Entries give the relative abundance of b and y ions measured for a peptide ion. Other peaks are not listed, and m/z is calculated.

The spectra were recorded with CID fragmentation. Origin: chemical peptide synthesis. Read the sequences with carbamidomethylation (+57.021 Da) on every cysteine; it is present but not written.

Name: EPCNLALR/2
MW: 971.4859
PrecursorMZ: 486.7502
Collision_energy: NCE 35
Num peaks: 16
175.119 51 y1
227.103 28 b2
236.666 1 y4^2+
288.203 79 y2
359.240 100 y3
373.703 26 y6^2+
387.133 1 b3
422.229 5 y7^2+
472.324 18 y4
501.176 1 b4
586.367 20 y5
614.260 1 b5
685.297 1 b6
746.398 4 y6
798.381 1 b7
843.451 2 y7

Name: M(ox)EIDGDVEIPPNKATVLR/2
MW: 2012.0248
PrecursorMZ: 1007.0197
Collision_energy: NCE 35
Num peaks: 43
288.203 1 y2
387.271 1 y3
390.169 4 b3
488.319 3 y4
498.303 7 y9^2+
505.196 2 b4
554.846 2 y10^2+
559.356 4 y5
562.218 3 b5
619.367 1 y11^2+
668.901 6 y12^2+
677.245 7 b6
687.451 7 y6
726.414 5 y13^2+
727.845 4 b13^2+
754.925 16 y14^2+
763.364 2 b14^2+
776.313 3 b7
801.494 2 y7
812.439 5 y15^2+
813.888 3 b15^2+
868.981 9 y16^2+
905.356 14 b8
919.964 4 b17^2+
933.502 18 y17^2+
995.600 100 y9
1018.440 7 b9
1108.684 18 y10
1115.493 2 b10
1212.545 2 b11
1237.726 15 y11
1326.588 1 b12
1336.795 15 y12
1451.822 4 y13
1454.683 1 b13
1508.843 6 y14
1525.720 1 b14
1623.870 2 y15
1626.768 1 b15
1725.836 1 b16
1736.954 1 y16
1838.920 4 b17
1865.997 1 y17

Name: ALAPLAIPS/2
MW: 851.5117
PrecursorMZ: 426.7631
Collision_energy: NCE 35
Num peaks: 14
185.128 20 b2
203.103 58 y2
256.166 7 b3
316.187 48 y3
353.218 2 b4
387.224 3 y4
466.302 3 b5
500.308 1 y5
537.340 86 b6
597.361 12 y6
650.424 100 b7
668.398 42 y7
747.476 7 b8
781.482 1 y8

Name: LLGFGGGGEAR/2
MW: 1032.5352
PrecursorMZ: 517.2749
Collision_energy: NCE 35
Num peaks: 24
175.119 1 y1
227.175 24 b2
245.124 1 y5^2+
246.156 6 y2
284.197 10 b3
302.146 1 y7^2+
375.199 3 y3
375.680 3 y8^2+
404.191 17 y9^2+
431.265 12 b4
432.220 6 y4
460.733 13 y10^2+
488.287 6 b5
489.242 7 y5
545.308 3 b6
546.263 13 y6
602.330 1 b7
603.284 56 y7
659.351 1 b8
750.353 12 y8
788.394 4 b9
807.374 100 y9
859.431 1 b10
920.458 2 y10

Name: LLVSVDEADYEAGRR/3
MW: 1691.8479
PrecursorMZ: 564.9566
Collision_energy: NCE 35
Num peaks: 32
166.114 1 y2^2+
175.119 1 y1
227.175 9 b2
230.143 1 y4^2+
326.244 2 b3
331.220 1 y2
376.196 1 y6^2+
388.242 1 y3
413.276 1 b4
433.709 1 y7^2+
459.279 1 y4
469.228 1 y8^2+
512.344 1 b5
533.749 1 y9^2+
588.321 1 y5
591.263 4 y10^2+
627.371 1 b6
640.797 5 y11^2+
684.313 30 y12^2+
733.847 100 y13^2+
751.385 1 y6
756.414 1 b7
759.875 1 b14^2+
790.389 4 y14^2+
827.451 1 b8
866.411 1 y7
937.449 1 y8
942.478 1 b9
1066.491 1 y9
1105.541 1 b10
1305.621 1 b12
1362.642 1 b13

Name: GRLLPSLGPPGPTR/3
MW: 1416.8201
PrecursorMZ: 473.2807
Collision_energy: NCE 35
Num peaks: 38
164.111 1 b3^2+
175.119 1 y1
187.113 1 y3^2+
214.130 1 b2
264.150 2 y5^2+
269.179 1 b5^2+
276.167 1 y2
312.677 100 y6^2+
312.695 100 b6^2+
327.214 1 b3
341.188 42 y7^2+
369.237 21 b7^2+
373.219 7 y3
397.730 91 y8^2+
397.748 91 b8^2+
430.241 3 y4
440.298 5 b4
441.246 4 y9^2+
446.274 36 b9^2+
489.772 7 y10^2+
494.801 3 b10^2+
523.311 4 b11^2+
527.294 32 y5
537.351 1 b5
546.314 1 y11^2+
571.838 1 b12^2+
602.856 1 y12^2+
622.362 4 b13^2+
624.346 48 y6
624.383 48 b6
680.907 1 y13^2+
681.368 17 y7
737.467 22 b7
794.452 44 y8
794.488 44 b8
881.484 1 y9
891.541 1 b9
1045.615 1 b11

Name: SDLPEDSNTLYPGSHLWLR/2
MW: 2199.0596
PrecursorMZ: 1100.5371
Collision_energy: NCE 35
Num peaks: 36
413.203 1 b4
474.282 4 y3
542.246 1 b5
564.801 1 y9^2+
587.366 4 y4
657.273 2 b6
671.867 1 y11^2+
724.425 4 y5
744.305 1 b7
772.404 4 y13^2+
807.358 1 b15^2+
811.457 3 y6
829.918 1 y14^2+
858.348 1 b8
868.479 2 y7
894.439 1 y15^2+
942.966 25 y16^2+
956.939 1 b17^2+
959.395 3 b9
965.532 100 y8
1013.481 1 b18^2+
1072.479 7 b10
1128.595 28 y9
1235.543 15 b11
1241.679 7 y10
1332.595 1 b12
1342.727 3 y11
1456.770 2 y12
1476.649 1 b14
1543.802 8 y13
1613.708 1 b15
1658.828 1 y14
1726.792 1 b16
1787.871 1 y15
1884.924 1 y16
1912.871 1 b17

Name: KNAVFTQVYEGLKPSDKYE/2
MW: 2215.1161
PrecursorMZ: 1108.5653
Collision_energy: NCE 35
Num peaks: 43
311.124 1 y2
413.251 5 b4
439.219 17 y3
518.769 2 y9^2+
526.282 3 b9^2+
554.246 6 y4
560.319 6 b5
583.290 3 y10^2+
619.314 2 b11^2+
641.278 5 y5
661.367 6 b6
714.356 3 y12^2+
738.330 98 y6
778.386 5 y13^2+
788.430 2 b14^2+
789.425 9 b7
866.425 69 y7
888.494 31 b8
889.460 26 b16^2+
902.444 4 y15^2+
951.978 5 y16^2+
953.507 46 b17^2+
979.509 20 y8
987.496 20 y17^2+
1035.039 100 b18^2+
1036.531 56 y9
1044.518 75 y18^2+
1051.557 17 b9
1165.573 13 y10
1180.600 40 b10
1237.621 9 b11
1328.637 52 y11
1350.705 73 b12
1427.705 25 y12
1478.800 94 b13
1555.764 8 y13
1575.853 2 b14
1656.812 24 y14
1662.885 1 b15
1777.912 38 b16
1803.880 25 y15
1902.948 4 y16
1973.985 3 y17